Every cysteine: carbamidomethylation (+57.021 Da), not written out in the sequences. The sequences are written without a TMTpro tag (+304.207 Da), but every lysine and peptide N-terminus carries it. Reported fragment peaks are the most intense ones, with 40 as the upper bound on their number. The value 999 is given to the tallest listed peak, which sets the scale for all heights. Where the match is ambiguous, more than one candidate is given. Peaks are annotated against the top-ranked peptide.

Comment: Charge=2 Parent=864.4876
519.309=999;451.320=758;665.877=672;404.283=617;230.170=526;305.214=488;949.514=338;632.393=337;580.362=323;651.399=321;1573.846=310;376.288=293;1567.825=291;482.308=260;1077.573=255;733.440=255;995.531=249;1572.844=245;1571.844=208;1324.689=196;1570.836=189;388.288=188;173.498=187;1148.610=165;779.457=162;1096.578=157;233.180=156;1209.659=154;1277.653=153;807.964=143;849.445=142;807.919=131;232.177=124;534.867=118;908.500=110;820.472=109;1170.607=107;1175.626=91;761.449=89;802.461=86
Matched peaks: 451.320 = y1 +K, 580.362 = y2 +E, 651.399 = y3 +A, 779.457 = y4 +Q, 908.500 = y5 +E, 995.531 = y6 +S, 1096.578 = y7 +T, 1209.659 = y8 +L, 1324.689 = y9 +D, 404.283 = b1 +V, 519.309 = b2 +D, 632.393 = b3 +L, 733.440 = b4 +T, 820.472 = b5 +S, 949.514 = b6 +E, 1077.573 = b7 +Q, 1148.610 = b8 +A, 1277.653 = b9 +E, 761.449 = y4-H2O, 802.461 = b5-H2O, 376.288 = a1, 305.214 = tag ion
Best match: VDLTSEQAEK (prob. 99%)
PTMs: only the fixed ones; Molecular formula: C62[13C]14H128N14[15N]4O26; Calculated mass: 1726.9598 Da; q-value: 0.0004; Order not shown by the fragments: none

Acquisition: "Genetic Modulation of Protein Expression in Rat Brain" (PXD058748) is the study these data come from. Sampled organism(s): Rattus norvegicus. Recorded for this sample: material: whole brain. Protease for the digest: trypsin. Setup: Orbitrap Fusion, HCD.